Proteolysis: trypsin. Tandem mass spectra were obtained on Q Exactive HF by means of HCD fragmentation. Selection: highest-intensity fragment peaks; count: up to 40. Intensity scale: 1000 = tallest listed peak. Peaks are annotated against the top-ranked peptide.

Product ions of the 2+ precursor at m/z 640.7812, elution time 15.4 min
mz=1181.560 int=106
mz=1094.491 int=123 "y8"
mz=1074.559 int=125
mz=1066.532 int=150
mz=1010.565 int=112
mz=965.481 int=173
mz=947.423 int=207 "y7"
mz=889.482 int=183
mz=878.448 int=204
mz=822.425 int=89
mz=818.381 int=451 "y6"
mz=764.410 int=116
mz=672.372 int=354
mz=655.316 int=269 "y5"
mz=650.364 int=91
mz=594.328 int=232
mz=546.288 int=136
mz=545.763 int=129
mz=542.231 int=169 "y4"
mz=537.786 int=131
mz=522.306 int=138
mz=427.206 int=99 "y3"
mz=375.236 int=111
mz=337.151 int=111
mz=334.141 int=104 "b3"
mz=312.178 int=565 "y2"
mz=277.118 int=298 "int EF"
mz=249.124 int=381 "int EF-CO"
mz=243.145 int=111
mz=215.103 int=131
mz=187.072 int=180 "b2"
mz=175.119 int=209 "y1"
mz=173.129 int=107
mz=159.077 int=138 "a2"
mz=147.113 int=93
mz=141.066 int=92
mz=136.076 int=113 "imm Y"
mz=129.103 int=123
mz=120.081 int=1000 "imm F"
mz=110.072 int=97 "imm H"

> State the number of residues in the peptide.
Length: 10 residues.

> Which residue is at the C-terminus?
Residue: arginine (R).

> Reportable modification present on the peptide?
The answer is no.

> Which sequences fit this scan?
GEFEYIDDHR
Certainty: 0.99

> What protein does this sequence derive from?
Small ribosomal subunit protein uS8A (RPS22A, P0C0W1), residues 48 to 57; it is shared, with other genes numbering 1.